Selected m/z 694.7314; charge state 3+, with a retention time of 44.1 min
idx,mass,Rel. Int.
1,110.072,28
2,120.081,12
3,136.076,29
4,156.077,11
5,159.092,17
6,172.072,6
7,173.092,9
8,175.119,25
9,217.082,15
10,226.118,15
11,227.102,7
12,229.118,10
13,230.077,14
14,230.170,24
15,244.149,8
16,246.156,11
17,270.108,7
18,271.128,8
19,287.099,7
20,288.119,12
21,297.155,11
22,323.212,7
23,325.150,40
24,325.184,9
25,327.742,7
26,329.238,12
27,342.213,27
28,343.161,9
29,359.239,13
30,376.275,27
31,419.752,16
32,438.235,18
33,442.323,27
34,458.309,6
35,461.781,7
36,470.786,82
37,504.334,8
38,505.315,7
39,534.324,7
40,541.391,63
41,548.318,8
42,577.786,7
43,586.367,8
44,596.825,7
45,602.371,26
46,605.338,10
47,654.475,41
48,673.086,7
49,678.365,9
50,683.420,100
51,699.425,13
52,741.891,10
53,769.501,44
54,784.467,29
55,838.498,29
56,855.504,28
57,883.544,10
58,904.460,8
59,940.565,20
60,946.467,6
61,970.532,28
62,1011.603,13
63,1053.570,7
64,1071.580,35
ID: [TMT6plex]-VIVLDNGATDATPQVLAR [0.99]
Elemental formula: C88[13C]4H157N24[15N]O29; Monoisotopic mass: 2081.1684 Da; Intensity explained: 58%; Backbone bonds with an ion: 17 of 17; Protein: Glycosyltransferase family 2 protein (E8L03_01165, A0ABX6NBR4); Measured neutral mass: 2081.172 Da; Residues the ladder does not order: none
Ions assigned: 683.420 (y6+); 541.391 (b3+); 769.501 (b5+); 654.475 (b4+); 1071.580 (y10+); 784.467 (y7+); 855.504 (y8+); 970.532 (y9+); 342.213 (y6++); 442.323 (b2+); 175.119 (y1+); 230.170 (cleaved tag); 940.565 (b7+); 217.082 (int. TD); 226.118 (int. PQ); 230.077 (int. DN); 1011.603 (b8+); 359.239 (y3+); 329.238 (b1+); 288.119 (int. ATD); 246.156 (y2+); 229.118 (int. LD); 883.544 (b6+); 343.161 (int. LDN); 173.092 (int. AT); 325.184 (int. PQV); 586.367 (y5+); 287.099 (int. DNG); 270.108 (int. ATD-H2O); 1053.570 (y10-H2O+); 458.309 (y4+); 172.072 (int. NG)

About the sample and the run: Organism(s): Oceanidesulfovibrio marinus. Conditions of this sample: run type: fraction series; strain: CS1; material: cells. Protein cleavage by trypsin. MS2 spectra: HCD, acquired on Q Exactive Plus.